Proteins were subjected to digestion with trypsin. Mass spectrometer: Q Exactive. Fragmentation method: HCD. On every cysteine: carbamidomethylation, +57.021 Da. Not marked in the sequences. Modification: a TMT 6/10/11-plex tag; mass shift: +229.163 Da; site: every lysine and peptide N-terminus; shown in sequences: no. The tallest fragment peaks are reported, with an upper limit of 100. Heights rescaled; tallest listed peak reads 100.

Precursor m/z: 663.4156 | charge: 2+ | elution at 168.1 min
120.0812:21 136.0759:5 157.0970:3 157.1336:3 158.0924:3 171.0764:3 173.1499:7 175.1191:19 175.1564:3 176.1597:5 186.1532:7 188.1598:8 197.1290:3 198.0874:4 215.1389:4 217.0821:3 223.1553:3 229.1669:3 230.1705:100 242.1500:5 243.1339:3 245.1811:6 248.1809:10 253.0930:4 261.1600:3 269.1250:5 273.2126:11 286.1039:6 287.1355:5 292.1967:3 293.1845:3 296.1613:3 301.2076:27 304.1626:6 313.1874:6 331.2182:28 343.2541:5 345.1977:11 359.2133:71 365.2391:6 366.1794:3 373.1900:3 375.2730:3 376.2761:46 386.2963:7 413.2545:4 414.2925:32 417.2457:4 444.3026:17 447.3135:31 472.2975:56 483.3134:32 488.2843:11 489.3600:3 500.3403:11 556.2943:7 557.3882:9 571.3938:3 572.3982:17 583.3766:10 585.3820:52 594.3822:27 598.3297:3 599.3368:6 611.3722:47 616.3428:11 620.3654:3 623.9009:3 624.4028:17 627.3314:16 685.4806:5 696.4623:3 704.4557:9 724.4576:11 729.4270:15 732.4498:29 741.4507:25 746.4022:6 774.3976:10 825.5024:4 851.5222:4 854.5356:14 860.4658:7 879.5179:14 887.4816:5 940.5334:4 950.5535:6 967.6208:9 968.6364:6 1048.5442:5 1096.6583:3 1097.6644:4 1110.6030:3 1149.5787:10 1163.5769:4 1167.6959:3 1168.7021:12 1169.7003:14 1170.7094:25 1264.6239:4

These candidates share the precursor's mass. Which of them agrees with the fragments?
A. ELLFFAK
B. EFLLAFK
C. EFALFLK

Answer: A (ELLFFAK). b and y ions with a match: 12 for A, 6 for B and 5 for C.

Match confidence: 0.99
Annotated peaks: 120.0812 imm(F) | 230.1705 intact tag | 331.2182 a(1) | 359.2133 b(1) | 366.1794 internal FFA | 376.2761 y(1) | 444.3026 a(2) | 447.3135 y(2) | 472.2975 b(2) | 557.3882 a(3) | 585.3820 b(3) | 594.3822 y(3) | 704.4557 a(4) | 732.4498 b(4) | 741.4507 y(4) | 851.5222 a(5) | 854.5356 y(5) | 879.5179 b(5) | 950.5535 b(6) | 967.6208 y(6)